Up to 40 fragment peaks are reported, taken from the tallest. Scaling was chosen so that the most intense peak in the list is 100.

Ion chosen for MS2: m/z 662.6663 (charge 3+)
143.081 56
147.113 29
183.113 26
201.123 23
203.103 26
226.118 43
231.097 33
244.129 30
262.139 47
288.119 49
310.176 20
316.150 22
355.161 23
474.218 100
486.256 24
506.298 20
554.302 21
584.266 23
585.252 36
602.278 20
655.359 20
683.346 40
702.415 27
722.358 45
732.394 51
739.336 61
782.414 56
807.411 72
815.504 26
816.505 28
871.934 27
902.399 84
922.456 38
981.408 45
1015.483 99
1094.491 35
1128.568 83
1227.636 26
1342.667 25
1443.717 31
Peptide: (carb)-VTEGLTDVILYHQPDDK, 99%
Mods: carbamylation on the N-terminus; Elemental formula: C87H136N22O31; Bonds covered: 14 of 16; Protein: Heterogeneous nuclear ribonucleoprotein Q (SYNCRIP, O60506); Residues: 266-282; Species: Homo sapiens; Measured neutral mass: 1984.977 Da
Fragment matches: y1 at 147.11, y2 at 262.14, y4 at 474.22, y5 at 602.28, y6 at 739.34, y7 at 902.40, y8 at 1015.48, y9 at 1128.57, y10 at 1227.64, y11 at 1342.67, y12 at 1443.72, y12++ at 722.36, y14++ at 807.41, y15++ at 871.93, y16++ at 922.46, b1 at 143.08, b2 at 244.13, y5-H2O at 584.27, y5-NH3 at 585.25, b2-H2O at 226.12, b3-H2O at 355.16, int. TE-CO at 203.10, int. TE at 231.10, int. TEG at 288.12, int. TDV at 316.15

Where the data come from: Species sampled: Homo sapiens. Conditions of this sample: strain: NB4; material: cells; medium: RPMI-1640; method: label-free nanoLC-MS/MS, Q Exactive, Top10 HCD. The sample was digested using trypsin. Spectra were acquired by HCD fragmentation.